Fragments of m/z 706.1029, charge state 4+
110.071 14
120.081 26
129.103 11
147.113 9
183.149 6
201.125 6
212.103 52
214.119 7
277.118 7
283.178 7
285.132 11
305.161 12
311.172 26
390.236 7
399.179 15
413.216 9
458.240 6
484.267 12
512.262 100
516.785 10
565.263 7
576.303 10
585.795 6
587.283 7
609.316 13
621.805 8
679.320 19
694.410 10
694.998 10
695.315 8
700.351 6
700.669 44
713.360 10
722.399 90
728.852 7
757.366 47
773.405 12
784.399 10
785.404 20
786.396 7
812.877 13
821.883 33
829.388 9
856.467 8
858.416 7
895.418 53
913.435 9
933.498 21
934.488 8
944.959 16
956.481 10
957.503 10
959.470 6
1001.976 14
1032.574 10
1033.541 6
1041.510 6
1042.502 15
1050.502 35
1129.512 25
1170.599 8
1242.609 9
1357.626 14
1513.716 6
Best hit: HFNIPIPNVFEGVDISEEAHADKDK - confident, 99%
Mods: none; Formula: C126H189N33O41; Calculated monoisotopic mass: 2820.3719 Da; Precursor error: +3.8 ppm; Bond coverage: 20 of 24; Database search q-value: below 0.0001; Order taken from the database: H1-F2, S16-E17, A21-D22, K23-D24
Peak annotations: y1 at 147.113 | y3 at 390.236 | y5 at 576.303 | y6 at 713.360 | y7 at 784.399 | y8 at 913.435 | y10 at 1129.512 | y10++ at 565.263 | y11 at 1242.609 | y11++ at 621.805 | y12 at 1357.626 | y12++ at 679.320 | y13++ at 728.852 | y14 at 1513.716 | y14++ at 757.366 | y15++ at 821.883 | y16++ at 895.418 | y17++ at 944.959 | y18++ at 1001.976 | y19++ at 1050.502 | y19+++ at 700.669 | b2 at 285.132 | b3 at 399.179 | b4 at 512.262 | b5 at 609.316 | b5++ at 305.161 | b6 at 722.399 | b8 at 933.498 | b9 at 1032.574 | b9++ at 516.785 | y1-H2O at 129.103 | y15-H2O++ at 812.877 | b8-H2O++ at 458.240 | a4 at 484.267 | a6 at 694.410 | IS internal at 201.125 | PN internal at 212.103 | NV internal at 214.119 | FE internal at 277.118 | PNV internal at 311.172 | PNVFE internal at 587.283 | Imm-H at 110.071 | Imm-F at 120.081

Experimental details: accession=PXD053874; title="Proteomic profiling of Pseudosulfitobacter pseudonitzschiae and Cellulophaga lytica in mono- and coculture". Species listed for the study: Cellulophaga lytica and Pseudosulfitobacter pseudonitzschiae. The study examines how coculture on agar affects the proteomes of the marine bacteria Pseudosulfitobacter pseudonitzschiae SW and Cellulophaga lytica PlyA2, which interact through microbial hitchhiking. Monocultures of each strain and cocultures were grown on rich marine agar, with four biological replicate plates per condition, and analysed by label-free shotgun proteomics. The sample: material: cells from agar colonies; medium: RMAR agar (1.2% agar). The protease here was trypsin. Fragment spectra were generated by HCD and measured on Orbitrap Exploris 480.